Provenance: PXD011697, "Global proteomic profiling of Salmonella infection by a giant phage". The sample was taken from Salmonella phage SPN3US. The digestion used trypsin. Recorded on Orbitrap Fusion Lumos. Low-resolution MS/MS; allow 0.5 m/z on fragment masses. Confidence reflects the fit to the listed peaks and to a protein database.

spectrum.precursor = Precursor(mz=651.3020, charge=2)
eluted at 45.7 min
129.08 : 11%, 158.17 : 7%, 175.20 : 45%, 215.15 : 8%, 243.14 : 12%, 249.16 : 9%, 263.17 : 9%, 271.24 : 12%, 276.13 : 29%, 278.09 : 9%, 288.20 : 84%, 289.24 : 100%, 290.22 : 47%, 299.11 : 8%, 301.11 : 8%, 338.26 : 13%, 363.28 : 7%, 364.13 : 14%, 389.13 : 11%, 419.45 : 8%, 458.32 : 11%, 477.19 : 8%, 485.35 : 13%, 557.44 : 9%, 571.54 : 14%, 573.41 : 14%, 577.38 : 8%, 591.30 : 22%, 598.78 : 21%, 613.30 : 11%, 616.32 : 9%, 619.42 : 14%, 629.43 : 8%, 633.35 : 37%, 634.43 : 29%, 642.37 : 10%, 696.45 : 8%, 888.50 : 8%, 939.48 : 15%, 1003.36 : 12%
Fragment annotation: 175.20 y1 +R, 338.26 y2 +Y, 485.35 y3 +F, 613.30 y4 +Q, 888.50 y6 +QM(ox), 1003.36 y7 +D, 299.11 b3 +IGQ, 158.17 y1-NH3, 557.44 y8-H2O^2+, 271.24 a3, 642.37 parent-H2O^2+
Proposed peptides:
#1 IGQDQM(ox)QFYR, probability 99%
Mods: oxidation on M6
Molecular formula: C56H84N16O18S
Precursor error: +1.9 ppm
Share of listed intensity explained: 20%
Cleavages seen: 6 of 9
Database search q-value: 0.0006
Residues whose order the peaks leave open: I1-Q3, Q5-M6